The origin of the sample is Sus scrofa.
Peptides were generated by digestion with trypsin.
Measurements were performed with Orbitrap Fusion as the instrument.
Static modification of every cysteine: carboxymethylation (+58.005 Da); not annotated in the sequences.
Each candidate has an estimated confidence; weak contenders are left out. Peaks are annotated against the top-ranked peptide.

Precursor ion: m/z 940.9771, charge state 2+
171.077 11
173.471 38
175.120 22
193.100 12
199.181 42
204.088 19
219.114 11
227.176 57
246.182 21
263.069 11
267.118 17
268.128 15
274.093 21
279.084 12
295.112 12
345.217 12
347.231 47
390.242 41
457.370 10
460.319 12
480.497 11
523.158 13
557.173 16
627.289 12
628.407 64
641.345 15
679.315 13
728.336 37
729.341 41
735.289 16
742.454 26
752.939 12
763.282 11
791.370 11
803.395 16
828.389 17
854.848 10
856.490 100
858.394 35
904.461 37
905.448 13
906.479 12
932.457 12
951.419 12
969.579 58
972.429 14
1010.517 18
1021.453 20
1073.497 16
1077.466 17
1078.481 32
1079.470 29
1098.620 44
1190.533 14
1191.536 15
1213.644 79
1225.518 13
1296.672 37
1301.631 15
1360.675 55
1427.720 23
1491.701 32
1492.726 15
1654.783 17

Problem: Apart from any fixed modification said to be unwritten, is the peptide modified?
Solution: Yes, this peptide has oxidation on M5.

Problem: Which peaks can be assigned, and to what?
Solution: 246.182 -> y2 +VK, 347.231 -> y3 +T, 460.319 -> y4 +L, 628.407 -> y6 +PA, 742.454 -> y7 +N, 856.490 -> y8 +N, 969.579 -> y9 +I, 1098.620 -> y10 +E, 1213.644 -> y11 +D, 1360.675 -> y12 +M(+15.99), 1491.701 -> y13 +M, 1654.783 -> y14 +Y, 227.176 -> b2 +IL, 390.242 -> b3 +Y, 1427.720 -> y13-CH4SO, 199.181 -> a2, 932.457 -> parent-NH3++, 263.069 -> int. M(+15.99)D, 267.118 -> int. YM-CO, 279.084 -> int. MM(+15.99), 295.112 -> int. YM, 523.158 -> int. MM(+15.99)DE, 557.173 -> int. YMM(+15.99)D

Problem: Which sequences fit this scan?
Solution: ILYMM(+15.99)DEINNPALTVK (near certain)

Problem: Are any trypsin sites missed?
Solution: No.